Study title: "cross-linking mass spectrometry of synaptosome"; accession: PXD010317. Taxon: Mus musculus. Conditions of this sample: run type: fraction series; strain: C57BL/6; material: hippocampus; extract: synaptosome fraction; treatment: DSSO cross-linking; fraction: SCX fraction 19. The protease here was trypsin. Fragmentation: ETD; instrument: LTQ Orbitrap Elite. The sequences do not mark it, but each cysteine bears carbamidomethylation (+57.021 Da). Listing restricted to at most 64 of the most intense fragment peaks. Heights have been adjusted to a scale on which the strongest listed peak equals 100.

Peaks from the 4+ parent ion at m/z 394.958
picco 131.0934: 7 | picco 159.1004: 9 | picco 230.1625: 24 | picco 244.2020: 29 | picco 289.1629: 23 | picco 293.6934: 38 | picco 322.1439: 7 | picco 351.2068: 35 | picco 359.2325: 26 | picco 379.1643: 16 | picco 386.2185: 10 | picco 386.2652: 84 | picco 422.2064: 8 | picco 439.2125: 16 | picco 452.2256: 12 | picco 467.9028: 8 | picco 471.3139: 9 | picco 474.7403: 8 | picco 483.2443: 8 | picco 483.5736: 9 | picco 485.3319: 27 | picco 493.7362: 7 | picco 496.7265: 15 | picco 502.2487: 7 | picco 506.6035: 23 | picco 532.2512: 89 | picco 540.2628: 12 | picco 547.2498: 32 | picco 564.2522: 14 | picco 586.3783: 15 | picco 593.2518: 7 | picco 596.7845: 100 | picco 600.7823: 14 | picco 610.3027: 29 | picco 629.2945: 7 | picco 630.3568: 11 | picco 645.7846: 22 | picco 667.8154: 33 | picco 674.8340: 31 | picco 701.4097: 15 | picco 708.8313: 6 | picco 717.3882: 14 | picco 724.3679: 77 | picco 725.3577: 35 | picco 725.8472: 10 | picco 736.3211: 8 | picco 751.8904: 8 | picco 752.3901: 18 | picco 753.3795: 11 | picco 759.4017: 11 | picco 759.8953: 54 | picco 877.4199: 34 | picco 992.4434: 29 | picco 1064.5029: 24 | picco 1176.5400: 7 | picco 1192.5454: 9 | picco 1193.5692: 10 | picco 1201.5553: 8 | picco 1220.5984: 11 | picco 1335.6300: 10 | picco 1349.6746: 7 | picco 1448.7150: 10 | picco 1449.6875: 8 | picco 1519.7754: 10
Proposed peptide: LLDRDSCDTVRVK - 0.99
PTMs: only the fixed ones
Elemental formula: C64H113N21O23S
Theoretical neutral mass: 1575.8039 Da
Explained intensity: 66%
Backbone bonds with an ion: 11 of 12
Organism: Mus musculus
Assigned peaks: z1 (131.0934); z2 (230.1625); c2 (244.2020); z5++ (293.6934); z6++ (351.2068); c3 (359.2325); z3 (386.2652); c7++ (439.2125); z8++ (474.7403); c12+++ (483.2443); z4 (485.3319); c8++ (496.7265); z9++ (532.2512); c9++ (547.2498); z5 (586.3783); c10++ (596.7845); z10++ (610.3027); c5 (630.3568); z11++ (667.8154); c11++ (674.8340); z6 (701.4097); c6 (717.3882); c12++ (724.3679); c7 (877.4199); c8 (992.4434); z9+H (1064.5029); z10+H (1220.5984); z11+H (1335.6300); z12+H (1448.7150)